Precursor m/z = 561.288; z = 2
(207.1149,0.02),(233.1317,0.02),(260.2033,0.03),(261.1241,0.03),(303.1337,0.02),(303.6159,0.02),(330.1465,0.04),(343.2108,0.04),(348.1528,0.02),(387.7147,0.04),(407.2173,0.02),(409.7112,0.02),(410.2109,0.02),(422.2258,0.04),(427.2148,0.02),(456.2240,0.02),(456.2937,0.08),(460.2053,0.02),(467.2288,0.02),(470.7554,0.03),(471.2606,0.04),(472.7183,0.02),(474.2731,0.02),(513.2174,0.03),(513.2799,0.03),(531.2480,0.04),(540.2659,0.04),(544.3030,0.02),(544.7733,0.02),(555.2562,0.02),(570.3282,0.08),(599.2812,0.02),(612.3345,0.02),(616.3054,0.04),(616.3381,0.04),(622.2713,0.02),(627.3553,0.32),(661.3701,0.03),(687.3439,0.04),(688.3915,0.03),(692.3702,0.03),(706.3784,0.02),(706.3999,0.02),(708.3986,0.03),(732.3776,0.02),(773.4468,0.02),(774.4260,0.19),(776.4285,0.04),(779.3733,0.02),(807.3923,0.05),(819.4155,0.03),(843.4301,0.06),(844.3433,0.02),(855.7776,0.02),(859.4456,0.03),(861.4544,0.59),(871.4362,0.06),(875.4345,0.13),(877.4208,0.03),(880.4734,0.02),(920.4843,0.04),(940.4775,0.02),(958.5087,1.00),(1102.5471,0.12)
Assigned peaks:
y3 +APR	343.2108
y4 +L	456.2937
y5 +N	570.3282
y6 +G	627.3553
y7 +F	774.4260
y7(2+)	387.7147
y8 +S	861.4544
y9 +P	958.5087
b2 +YP	261.1241
b3 +S	348.1528
b7	779.3733
y8-H2O(2+)	422.2258
y9-H2O(2+)	470.7554
b3-H2O	330.1465
a2	233.1317
internal PSFGNL	616.3054
Candidates, best first:
1. YPSFGNLAPR: 0.99
Elemental formula: C52H76N14O14 | Monoisotopic mass: 1120.5665 Da | Explained intensity: 63% | Bond coverage: 7 of 9 | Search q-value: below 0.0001 | Source protein: succinate dehydrogenase (Amuc_0985, B2UQS9) | Position in protein: 336-345 | Species: Akkermansia muciniphila | Precursor neutral mass: 1120.561 Da | Order taken from the database: A8-R10

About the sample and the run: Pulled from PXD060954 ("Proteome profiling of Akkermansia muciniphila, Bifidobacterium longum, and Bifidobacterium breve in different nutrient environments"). Sample: Akkermansia muciniphila ATCC BAA-835. Experimental condition: strain: ATCC BAA-835; treatment: monoculture; medium: BHI base medium; material: cell pellet; time: 24 h. The sample was digested using trypsin. The instrument was timsTOF Pro.